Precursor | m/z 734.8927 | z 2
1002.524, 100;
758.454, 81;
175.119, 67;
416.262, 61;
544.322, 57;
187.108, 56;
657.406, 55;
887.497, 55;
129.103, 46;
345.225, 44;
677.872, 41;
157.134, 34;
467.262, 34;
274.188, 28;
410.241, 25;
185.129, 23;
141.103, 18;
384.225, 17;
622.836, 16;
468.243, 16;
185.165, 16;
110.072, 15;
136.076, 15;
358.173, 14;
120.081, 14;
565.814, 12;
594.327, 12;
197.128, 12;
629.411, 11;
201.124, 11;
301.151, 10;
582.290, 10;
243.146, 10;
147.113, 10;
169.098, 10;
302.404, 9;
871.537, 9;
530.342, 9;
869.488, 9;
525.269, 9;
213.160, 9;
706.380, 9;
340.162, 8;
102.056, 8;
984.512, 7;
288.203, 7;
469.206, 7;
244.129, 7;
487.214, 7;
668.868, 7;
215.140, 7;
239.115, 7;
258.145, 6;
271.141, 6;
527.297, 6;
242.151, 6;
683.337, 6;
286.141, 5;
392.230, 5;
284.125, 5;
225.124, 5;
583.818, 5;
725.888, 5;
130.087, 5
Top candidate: (pyro)-QIK(gg)DETLQAAVR - 99%
Modified residues: cyclisation to pyroglutamate on the N-terminus and a diglycine remnant of ubiquitin on K3; Calculated mass: 1467.7682 Da; Bonds covered: 10 of 11; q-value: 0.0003; From protein: Calcium-independent phospholipase A2-gamma (PNPLA8, Q9NP80); Location: 414-425; Species: Homo sapiens; Neutral mass: 1467.771 Da; Stretches of unproven order: Q1-I2
Peaks accounted for: Imm-E at 102.056; y1 at 175.119; a2 at 197.128; internal TL at 215.140; b2 at 225.124; internal LQ at 242.151; internal QAA at 271.141; y2 at 274.188; y3 at 345.225; internal K(gg)D at 358.173; internal LQAA at 384.225; y4 at 416.262; b3 at 467.262; internal K(gg)DE-H2O at 469.206; internal K(gg)DE at 487.214; y5-NH3 at 527.297; y5 at 544.322; b4 at 582.290; y10 2+ at 622.836; y6 at 657.406; p-H2O 2+ at 725.888; y7 at 758.454; y8-H2O at 869.488; y8 at 887.497; y9-H2O at 984.512; y9 at 1002.524

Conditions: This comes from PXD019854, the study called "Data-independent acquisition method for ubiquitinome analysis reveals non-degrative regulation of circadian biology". The sample was sourced from Homo sapiens. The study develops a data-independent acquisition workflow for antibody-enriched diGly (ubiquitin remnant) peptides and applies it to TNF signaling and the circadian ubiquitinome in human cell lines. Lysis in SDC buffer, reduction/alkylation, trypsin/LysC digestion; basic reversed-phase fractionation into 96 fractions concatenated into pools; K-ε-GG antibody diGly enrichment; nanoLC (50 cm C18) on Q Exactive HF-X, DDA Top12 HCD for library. Conditions of this sample: strain: U2OS; material: cells; treatment: MG132 (proteasome inhibitor); dose: 10 µM; time: 4 h; medium: DMEM with 10% fetal bovine serum; extract: diGly (K-ε-GG) antibody enrichment; fraction: pool P2. Proteolytic enzyme: trypsin. The peptide ions were fragmented by HCD.